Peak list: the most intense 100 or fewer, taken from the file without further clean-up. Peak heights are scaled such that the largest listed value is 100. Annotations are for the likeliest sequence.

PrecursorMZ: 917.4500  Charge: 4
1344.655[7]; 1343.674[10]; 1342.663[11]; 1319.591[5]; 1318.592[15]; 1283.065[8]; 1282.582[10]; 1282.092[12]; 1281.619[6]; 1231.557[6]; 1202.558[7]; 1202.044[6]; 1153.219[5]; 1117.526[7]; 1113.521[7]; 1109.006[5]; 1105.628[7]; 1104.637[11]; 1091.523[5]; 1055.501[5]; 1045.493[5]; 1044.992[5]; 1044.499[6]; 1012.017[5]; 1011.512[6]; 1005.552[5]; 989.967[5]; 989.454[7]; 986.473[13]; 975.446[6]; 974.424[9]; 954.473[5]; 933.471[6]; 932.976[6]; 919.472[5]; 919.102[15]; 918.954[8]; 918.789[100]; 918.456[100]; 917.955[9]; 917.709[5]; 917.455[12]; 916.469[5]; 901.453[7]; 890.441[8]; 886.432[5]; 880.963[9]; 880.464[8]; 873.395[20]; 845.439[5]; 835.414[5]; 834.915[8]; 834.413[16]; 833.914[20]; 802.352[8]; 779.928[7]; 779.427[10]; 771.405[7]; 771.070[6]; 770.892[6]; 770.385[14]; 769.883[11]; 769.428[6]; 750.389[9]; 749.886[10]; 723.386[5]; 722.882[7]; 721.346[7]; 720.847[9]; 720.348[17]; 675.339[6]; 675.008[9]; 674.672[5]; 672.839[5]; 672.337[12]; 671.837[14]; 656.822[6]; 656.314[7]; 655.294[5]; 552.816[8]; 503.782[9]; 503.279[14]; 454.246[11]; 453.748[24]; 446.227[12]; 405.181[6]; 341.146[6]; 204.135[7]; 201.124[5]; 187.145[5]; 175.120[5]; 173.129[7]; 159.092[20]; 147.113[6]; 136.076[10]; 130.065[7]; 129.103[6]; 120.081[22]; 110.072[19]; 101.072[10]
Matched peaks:
147.113: y1 +K
204.135: y2 +G
901.453: y8
1342.663: y12
671.837: y12²⁺
989.454: y19²⁺
1281.619: y24²⁺
769.428: b7
453.748: b8²⁺ +H
1005.552: b9 +V
503.279: b9²⁺
1104.637: b10 +V
552.816: b10²⁺
722.882: b13²⁺ +PDQ
779.427: b14²⁺ +L
880.464: b16²⁺ +MA
129.103: y1-H2O
1282.092: b24-H2O²⁺
341.146: internal PDQ
101.072: Imm-Q
110.072: Imm-H
120.081: Imm-F
136.076: Imm-Y
454.246: b8²⁺ isotope
503.782: b9²⁺ isotope
672.337: y12²⁺ isotope
672.839: y12²⁺ 2nd isotope
723.386: b13²⁺ isotope
779.928: b14²⁺ isotope
880.963: b16²⁺ isotope
1343.674: y12 isotope
Assignment: PPQYIAVHVVPDQLMAFGGSSEPC(cam)ALC(cam)SLHSIGK picked at isotope +1 [strong]
Mods: carbamidomethylation on C24 and carbamidomethylation on C27
Elemental formula: C162H253N43O48S3
Calculated mass: 3664.7840 Da
Explained intensity: 29%
Organism: Homo sapiens
Observed mass: 3665.771 Da (M+1 peak)
Stretches of unproven order: P1-V7, P11-Q13, F17-E22, P23-L26, C27-I32

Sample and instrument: This sample is of Homo sapiens origin. Conditions of this sample: material: cells; extract: HLA class I bound peptides (immunoprecipitation); fraction: SCX fraction 3. The spectra were recorded with HCD fragmentation.